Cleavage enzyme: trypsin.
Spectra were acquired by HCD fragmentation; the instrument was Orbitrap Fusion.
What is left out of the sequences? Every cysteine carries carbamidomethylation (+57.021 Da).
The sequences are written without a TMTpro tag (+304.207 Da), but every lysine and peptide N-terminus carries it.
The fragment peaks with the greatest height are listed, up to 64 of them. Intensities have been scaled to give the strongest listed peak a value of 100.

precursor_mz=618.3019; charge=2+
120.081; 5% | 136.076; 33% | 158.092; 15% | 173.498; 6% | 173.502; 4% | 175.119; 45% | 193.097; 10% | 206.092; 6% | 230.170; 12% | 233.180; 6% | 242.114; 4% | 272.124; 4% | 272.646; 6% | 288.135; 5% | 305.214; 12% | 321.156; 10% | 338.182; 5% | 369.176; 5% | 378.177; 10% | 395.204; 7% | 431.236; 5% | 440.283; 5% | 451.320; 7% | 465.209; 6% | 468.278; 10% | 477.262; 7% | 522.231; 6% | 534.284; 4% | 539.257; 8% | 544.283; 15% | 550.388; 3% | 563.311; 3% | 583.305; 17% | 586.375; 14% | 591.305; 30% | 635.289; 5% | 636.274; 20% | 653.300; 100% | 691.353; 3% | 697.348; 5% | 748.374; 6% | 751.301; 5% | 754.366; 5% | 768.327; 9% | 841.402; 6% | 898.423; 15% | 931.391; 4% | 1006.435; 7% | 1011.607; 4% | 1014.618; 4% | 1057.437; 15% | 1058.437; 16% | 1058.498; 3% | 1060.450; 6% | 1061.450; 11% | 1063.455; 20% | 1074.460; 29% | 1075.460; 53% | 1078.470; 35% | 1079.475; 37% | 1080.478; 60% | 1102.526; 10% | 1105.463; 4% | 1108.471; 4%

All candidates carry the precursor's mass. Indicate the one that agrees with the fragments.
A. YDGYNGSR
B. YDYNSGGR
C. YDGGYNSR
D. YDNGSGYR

D, peptide YDNGSGYR. For the b and y ions, the match counts are 5 for A, 5 for B, 7 for C and 12 for D.

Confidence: 99%
What each peak is: {"y1": 175.119, "y2": 338.182, "y3": 395.204, "y5": 539.257, "y6": 653.300, "y7": 768.327, "b1": 468.278, "b2": 583.305, "b3": 697.348, "b4": 754.366, "b5": 841.402, "b6": 898.423, "y1-17": 158.092, "y2-17": 321.156, "y3-17": 378.177, "y4-17": 465.209, "y5-17": 522.231, "y6-18": 635.289, "y6-17": 636.274, "y7-17": 751.301, "a1": 440.283, "imm Y": 136.076, "intact tag": 305.214}